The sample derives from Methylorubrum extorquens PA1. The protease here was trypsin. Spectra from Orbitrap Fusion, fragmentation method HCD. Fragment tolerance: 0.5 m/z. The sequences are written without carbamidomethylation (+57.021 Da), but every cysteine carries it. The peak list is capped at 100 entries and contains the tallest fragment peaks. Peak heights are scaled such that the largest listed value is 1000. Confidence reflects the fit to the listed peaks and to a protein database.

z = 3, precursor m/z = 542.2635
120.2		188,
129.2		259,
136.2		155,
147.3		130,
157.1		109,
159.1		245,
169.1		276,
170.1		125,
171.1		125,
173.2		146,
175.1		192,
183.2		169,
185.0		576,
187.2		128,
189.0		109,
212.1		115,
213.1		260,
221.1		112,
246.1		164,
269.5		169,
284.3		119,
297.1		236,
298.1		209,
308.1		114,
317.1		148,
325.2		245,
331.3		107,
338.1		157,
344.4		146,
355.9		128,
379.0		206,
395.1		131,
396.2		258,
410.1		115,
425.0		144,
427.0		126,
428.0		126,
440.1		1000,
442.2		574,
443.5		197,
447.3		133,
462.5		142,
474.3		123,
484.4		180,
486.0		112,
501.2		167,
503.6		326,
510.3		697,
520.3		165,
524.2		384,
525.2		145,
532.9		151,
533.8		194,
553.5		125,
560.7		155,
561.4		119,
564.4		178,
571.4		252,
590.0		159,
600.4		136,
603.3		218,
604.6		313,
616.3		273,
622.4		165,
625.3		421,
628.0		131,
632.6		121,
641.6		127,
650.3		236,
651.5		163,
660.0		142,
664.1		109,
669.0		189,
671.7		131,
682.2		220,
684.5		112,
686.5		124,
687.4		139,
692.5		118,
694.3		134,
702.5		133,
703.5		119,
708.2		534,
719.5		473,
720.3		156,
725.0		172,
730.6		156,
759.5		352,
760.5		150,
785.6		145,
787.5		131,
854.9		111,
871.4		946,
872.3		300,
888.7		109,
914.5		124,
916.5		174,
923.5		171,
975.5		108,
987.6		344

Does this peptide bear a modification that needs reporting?
No, none to report.

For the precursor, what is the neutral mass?
The neutral mass is 1623.769 Da, from (m/z − 1.00728) × 3.

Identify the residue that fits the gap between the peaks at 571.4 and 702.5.
Subtraction gives 131.1, which matches the residue mass of methionine (M) (131.0).

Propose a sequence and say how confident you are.
HSSGAPLSEGMEPVAR
How sure: high

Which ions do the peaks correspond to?
y1: 175.1
b4^2: 185.0
y2: 246.1
b5: 440.1
y4: 442.2
b10^2: 462.5
y5: 571.4
b7: 650.3
y6: 702.5
y7: 759.5
y7 13C: 760.5
b10: 923.5
y9: 975.5

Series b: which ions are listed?
b4, b5, b7 and b10.

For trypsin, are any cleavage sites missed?
Zero.